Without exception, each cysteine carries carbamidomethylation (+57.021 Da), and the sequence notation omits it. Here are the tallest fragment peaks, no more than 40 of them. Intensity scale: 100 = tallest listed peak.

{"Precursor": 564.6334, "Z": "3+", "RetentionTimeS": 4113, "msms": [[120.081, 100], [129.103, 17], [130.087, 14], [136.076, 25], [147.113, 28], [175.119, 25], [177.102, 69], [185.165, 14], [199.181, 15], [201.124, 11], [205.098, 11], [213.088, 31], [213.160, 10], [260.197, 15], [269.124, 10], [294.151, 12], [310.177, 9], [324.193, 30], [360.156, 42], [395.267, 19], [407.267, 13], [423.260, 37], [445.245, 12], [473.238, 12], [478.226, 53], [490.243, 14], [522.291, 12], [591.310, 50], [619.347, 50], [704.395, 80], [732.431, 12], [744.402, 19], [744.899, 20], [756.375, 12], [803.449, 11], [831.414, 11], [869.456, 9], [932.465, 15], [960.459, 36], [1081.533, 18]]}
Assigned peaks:
y(1) +K	147.11
y(2) +I	260.20
y(3) +F	407.27
y(4) +D	522.29
y(5) +P	619.35
y(5)^2+	310.18
y(6) +L	732.43
y(12)^2+	744.40
b(2) +GF	205.10
b(4) +ER	490.24
b(5)^2+ +P	294.15
b(7) +PF	831.41
b(8) +E	960.46
y(1)-H2O	129.10
y(1)-NH3	130.09
a(2)	177.10
a(8)	932.47
internal PD	213.09
internal PDF	360.16
internal LPDF	473.24
imm. F	120.08
y(12)^2+ isotope	744.90
Top candidate: GFERPPFELPDFIK (99%)
Molecular formula: C82H118N18O21 | Explained intensity: 56% | Backbone bonds with an ion: 10 of 13 | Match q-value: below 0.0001 | Precursor neutral mass: 1690.878 Da

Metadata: Proteolytic enzyme: trypsin. Precursors were fragmented using HCD.